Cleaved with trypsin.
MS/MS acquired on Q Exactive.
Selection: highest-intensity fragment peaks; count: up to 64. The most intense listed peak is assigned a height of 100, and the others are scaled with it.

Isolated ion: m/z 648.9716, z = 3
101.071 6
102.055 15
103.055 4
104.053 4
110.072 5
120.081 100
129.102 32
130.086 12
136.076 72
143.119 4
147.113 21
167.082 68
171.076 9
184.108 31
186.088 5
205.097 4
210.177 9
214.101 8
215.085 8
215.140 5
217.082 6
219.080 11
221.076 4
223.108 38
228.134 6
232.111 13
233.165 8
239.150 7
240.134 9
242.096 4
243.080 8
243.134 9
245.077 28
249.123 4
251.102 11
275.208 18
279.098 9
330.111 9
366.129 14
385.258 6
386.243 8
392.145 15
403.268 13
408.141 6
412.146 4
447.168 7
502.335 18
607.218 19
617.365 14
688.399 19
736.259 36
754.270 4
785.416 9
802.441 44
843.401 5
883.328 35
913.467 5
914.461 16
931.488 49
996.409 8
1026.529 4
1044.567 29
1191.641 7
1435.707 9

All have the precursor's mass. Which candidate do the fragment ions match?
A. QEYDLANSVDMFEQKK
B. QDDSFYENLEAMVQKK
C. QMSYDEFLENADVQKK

C
How many b and y ions match? 3 for A, 4 for B and 13 for C.

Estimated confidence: 0.99
Fragment ions: 101.071 = a1 | 102.055 = Imm-E | 104.053 = Imm-M | 120.081 = Imm-F | 129.102 = y1-H2O | 130.086 = y1-NH3 | 136.076 = Imm-Y | 147.113 = y1 | 186.088 = int NA | 215.140 = int LE-CO | 217.082 = int DE-CO | 219.080 = int MS | 223.108 = int SY-CO | 228.134 = int VQ | 232.111 = a2 | 242.096 = b2-H2O | 243.080 = b2-NH3 | 243.134 = int LE | 245.077 = int DE | 251.102 = int SY | 275.208 = y2 | 279.098 = int YD | 330.111 = b3-NH3 | 366.129 = int SYD | 385.258 = y3-H2O | 386.243 = y3-NH3 | 392.145 = int DEF | 403.268 = y3 | 408.141 = int YDE | 502.335 = y4 | 607.218 = b5-H2O | 617.365 = y5 | 688.399 = y6 | 736.259 = b6-H2O | 754.270 = b6 | 785.416 = y7-NH3 | 802.441 = y7 | 843.401 = y14++ | 883.328 = b7-H2O | 913.467 = y8-H2O | 914.461 = y8-NH3 | 931.488 = y8 | 996.409 = b8-H2O | 1044.567 = y9 | 1191.641 = y10 | 1435.707 = y12